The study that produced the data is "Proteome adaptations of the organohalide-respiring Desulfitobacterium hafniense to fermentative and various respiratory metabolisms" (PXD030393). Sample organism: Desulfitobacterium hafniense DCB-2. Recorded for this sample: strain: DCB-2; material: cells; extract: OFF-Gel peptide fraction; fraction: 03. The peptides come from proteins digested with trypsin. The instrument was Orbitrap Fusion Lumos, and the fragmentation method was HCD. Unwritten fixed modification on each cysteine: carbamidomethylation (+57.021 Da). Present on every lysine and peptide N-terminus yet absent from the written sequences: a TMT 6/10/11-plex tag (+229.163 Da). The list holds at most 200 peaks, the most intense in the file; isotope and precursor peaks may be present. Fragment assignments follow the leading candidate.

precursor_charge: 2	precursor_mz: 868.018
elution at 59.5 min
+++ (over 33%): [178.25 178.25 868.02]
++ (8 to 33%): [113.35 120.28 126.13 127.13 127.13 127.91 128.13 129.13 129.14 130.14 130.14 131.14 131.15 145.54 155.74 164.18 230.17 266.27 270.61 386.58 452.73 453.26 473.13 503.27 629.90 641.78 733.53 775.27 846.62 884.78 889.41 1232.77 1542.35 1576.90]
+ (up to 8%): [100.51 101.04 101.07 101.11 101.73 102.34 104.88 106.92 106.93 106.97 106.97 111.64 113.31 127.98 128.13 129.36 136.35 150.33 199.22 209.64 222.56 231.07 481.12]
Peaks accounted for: 126.13 is reporter ion, 127.13 is reporter ion, 127.13 is reporter ion, 128.13 is reporter ion, 128.13 is reporter ion, 129.13 is reporter ion, 129.14 is reporter ion, 130.14 is reporter ion, 130.14 is reporter ion, 131.14 is reporter ion, 131.15 is reporter ion, 230.17 is tag ion, 503.27 is b3, 733.53 is y2, 846.62 is y3, 868.02 is p++, 889.41 is b6, 1232.77 is y6
Ranked matches:
1) SADEQEIKK (90%)
Modifications: only the fixed ones
Molecular formula: C67[13C]12H134N15[15N]3O24
Theoretical neutral mass: 1734.0132 Da
Bonds covered: 3 of 8
Source protein: Chaperone protein DnaJ (dnaJ, B8FUN3)
Protein positions: 14-22
Protein's organism: Desulfitobacterium hafniense
Measured neutral mass: 1734.021 Da